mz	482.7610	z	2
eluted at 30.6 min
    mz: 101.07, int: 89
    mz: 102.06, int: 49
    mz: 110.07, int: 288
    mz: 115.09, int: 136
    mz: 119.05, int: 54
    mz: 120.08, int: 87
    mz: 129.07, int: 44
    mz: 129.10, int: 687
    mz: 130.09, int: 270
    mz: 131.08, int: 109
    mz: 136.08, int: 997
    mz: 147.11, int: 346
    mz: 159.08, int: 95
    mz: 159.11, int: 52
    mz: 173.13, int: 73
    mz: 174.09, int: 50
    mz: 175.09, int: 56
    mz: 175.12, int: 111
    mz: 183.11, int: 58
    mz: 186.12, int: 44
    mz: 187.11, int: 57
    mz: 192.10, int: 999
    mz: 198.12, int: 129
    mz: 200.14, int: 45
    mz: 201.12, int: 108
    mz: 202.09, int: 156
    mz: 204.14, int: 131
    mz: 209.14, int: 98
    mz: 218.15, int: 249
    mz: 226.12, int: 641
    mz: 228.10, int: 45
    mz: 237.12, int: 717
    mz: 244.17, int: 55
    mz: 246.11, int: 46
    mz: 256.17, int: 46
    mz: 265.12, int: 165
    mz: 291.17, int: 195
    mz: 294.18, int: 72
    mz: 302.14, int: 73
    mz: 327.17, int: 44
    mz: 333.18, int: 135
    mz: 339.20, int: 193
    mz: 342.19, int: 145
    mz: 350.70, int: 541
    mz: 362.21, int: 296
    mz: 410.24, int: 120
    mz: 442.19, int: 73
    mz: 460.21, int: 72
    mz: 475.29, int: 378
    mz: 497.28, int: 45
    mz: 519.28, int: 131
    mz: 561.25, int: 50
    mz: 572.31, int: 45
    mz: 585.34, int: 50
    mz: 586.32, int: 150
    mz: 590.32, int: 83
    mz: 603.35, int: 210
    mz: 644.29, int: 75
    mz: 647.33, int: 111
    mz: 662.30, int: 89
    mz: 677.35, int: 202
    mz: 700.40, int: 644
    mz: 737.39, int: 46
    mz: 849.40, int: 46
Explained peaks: 101.07 [Q immonium], 129.10 [y1-H2O], 130.09 [y1-NH3], 131.08 [int(AS-CO)], 136.08 [Y immonium], 147.11 [y1], 159.08 [int(AS)], 186.12 [y2-H2O], 187.11 [y2-NH3], 198.12 [int(PQ-CO)], 204.14 [y2], 226.12 [int(PQ)], 237.12 [a2], 265.12 [b2], 291.17 [y3], 327.17 [int(TPQ)], 339.20 [int(PQI)], 342.19 [y7-NH3^2], 350.70 [y7^2], 362.21 [y4], 410.24 [int(PQIA)], 475.29 [y5], 497.28 [int(PQIAS)], 585.34 [y6-H2O], 586.32 [y6-NH3], 603.35 [y6], 700.40 [y7]
Sequence: YTPQIASGK
Certainty: near certain, 99%
Molecular formula: C43H69N11O14
Calculated monoisotopic mass: 963.5025 Da
Precursor mass error: +5.1 ppm
Explained intensity: 64%
Bonds covered: 7 of 8
Protein match: Diacylglycerol kinase (CAALFM_C200790CA, Q5AD22)
Order not shown by the fragments: Y1-T2

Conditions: The sample was prepared from Candida albicans. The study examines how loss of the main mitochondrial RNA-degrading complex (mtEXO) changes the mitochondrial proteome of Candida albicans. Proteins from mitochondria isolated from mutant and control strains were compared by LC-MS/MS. Conditions of this sample: material: isolated mitochondria; extract: FASP trypsin digest. Proteolysis: trypsin. Spectra from LTQ Orbitrap Elite, fragmentation method HCD.